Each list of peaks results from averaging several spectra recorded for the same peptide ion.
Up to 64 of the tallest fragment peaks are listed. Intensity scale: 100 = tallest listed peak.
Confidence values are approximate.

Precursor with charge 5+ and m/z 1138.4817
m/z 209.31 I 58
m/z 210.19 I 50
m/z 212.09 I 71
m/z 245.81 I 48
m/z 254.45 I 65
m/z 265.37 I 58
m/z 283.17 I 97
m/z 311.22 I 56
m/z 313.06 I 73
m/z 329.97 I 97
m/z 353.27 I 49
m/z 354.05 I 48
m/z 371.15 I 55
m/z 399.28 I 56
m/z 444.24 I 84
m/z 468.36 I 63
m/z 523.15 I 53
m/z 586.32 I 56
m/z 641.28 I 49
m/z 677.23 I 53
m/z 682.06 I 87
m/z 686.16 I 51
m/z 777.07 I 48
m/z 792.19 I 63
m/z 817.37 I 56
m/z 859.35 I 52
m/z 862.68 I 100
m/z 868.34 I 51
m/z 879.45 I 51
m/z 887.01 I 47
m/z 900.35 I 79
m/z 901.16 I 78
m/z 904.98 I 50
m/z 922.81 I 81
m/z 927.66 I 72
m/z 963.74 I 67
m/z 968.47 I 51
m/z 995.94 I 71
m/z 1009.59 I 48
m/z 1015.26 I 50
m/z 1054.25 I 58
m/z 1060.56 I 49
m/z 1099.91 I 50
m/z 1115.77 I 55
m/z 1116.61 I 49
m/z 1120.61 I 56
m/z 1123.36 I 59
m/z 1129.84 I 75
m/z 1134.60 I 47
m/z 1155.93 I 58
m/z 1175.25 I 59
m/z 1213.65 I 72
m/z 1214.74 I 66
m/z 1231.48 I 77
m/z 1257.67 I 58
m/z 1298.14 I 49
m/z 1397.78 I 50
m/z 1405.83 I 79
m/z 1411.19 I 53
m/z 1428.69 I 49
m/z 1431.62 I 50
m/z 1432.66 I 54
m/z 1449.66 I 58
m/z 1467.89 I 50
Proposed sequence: RPSC[Carbamidomethyl]C[Carbamidomethyl]RPC[Carbamidomethyl]C[Carbamidomethyl]C[Carbamidomethyl]L[Label:13C(6)]RPVC[Carbamidomethyl]GRVSC[Carbamidomethyl]HTTC[Carbamidomethyl]YRPTC[Carbamidomethyl]VISTC[Carbamidomethyl]PRPLC[Carbamidomethyl]C[Carbamidomethyl]ASSC[Carbamidomethyl]C[Carbamidomethyl]
Match confidence: tentative, 60%
Could also be: none close
Fragment assignments: 313.06: a3, 817.37: b6

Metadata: Sample species: Escherichia coli. Ions fragmented via HCD. Fragments were measured at unit resolution, so match them within 0.5 m/z.